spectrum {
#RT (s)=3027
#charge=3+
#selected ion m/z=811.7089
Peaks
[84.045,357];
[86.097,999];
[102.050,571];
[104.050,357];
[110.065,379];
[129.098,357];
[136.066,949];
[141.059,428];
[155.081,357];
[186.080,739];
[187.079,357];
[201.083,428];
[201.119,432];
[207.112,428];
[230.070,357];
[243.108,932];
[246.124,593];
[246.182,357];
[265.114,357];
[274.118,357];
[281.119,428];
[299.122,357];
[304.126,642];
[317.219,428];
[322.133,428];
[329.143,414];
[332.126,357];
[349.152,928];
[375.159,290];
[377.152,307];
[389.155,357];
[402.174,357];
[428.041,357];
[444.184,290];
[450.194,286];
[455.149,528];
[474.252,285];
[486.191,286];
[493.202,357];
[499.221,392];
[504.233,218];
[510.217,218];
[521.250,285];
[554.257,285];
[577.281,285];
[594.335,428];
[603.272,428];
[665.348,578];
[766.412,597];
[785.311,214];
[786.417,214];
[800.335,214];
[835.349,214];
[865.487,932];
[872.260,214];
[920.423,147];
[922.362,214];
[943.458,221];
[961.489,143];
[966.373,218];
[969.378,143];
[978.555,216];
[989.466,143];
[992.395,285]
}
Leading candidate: NAGYTVDGGMAEEC[+57.0215]IVTANYAVK
Match confidence: strong, 90%
Lower-ranked matches: none in contention
Chemical formula: C103H161N27O37S2; Calculated monoisotopic mass: 2432.0988 Da; Precursor error: +2.5 ppm; Explained intensity: 41%; Cleavages seen: 10 of 22; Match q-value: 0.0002; Precursor neutral mass: 2432.105 Da
Interpreted peaks: 84.045 -> imm(E-18), 86.097 -> imm(L/I), 104.050 -> imm(M), 243.108 -> b3, 246.182 -> y2, 304.126 -> internal GYT-18, 317.219 -> y3, 322.133 -> internal GYT, 329.143 -> internal VDGG, 332.126 -> internal MAE, 349.152 -> internal ANY, 389.155 -> b4-17, 450.194 -> internal TANY, 577.281 -> y5-17, 594.335 -> y5, 665.348 -> y6, 766.412 -> y7, 835.349 -> b9, 865.487 -> y8, 966.373 -> b10, 978.555 -> y9

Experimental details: The protease used was trypsin.